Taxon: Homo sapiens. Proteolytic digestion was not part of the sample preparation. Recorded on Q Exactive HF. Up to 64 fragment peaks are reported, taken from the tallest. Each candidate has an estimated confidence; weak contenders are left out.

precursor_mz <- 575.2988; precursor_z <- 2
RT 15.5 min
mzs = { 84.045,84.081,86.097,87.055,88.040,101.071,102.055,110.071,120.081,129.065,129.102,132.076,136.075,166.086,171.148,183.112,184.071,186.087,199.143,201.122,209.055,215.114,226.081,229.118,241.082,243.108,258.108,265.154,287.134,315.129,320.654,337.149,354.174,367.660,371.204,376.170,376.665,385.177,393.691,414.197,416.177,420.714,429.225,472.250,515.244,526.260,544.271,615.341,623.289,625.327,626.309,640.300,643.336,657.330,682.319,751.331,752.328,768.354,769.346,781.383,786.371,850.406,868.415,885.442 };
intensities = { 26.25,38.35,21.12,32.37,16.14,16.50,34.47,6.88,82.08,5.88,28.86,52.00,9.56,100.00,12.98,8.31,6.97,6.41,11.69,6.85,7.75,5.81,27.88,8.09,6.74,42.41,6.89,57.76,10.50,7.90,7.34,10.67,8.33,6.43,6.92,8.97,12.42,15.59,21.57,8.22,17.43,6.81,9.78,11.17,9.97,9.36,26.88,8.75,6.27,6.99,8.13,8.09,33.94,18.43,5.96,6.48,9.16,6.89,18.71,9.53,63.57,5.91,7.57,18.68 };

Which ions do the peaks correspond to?
84.045 -> imm(E-H2O); 84.081 -> imm(K-NH3); 87.055 -> a1; 101.071 -> imm(Q); 102.055 -> imm(E); 120.081 -> imm(F); 166.086 -> y1; 171.148 -> internal VV-CO; 186.087 -> internal GQ; 199.143 -> internal VV; 201.122 -> internal EV-CO; 215.114 -> a2; 226.081 -> b2-NH3; 229.118 -> internal EV; 243.108 -> b2; 258.108 -> internal QE; 265.154 -> y2; 287.134 -> internal TGQ; 315.129 -> internal GQE; 320.654 -> b6-NH3^2+; 354.174 -> b3-NH3; 371.204 -> b3; 385.177 -> b7-NH3^2+; 393.691 -> b7^2+; 414.197 -> internal GQEV; 416.177 -> internal TGQE; 472.250 -> b4; 640.300 -> b6-NH3; 657.330 -> b6; 768.354 -> b7-H2O; 769.346 -> b7-NH3; 786.371 -> b7; 868.415 -> b8-NH3; 885.442 -> b8

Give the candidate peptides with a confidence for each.
NQKTGQEVVF
Confidence: 0.99
Runners-up: none close

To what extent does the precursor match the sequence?
Compared with the calculated m/z (575.2986), the error amounts to +0.4 ppm.

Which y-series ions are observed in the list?
y1 and y2.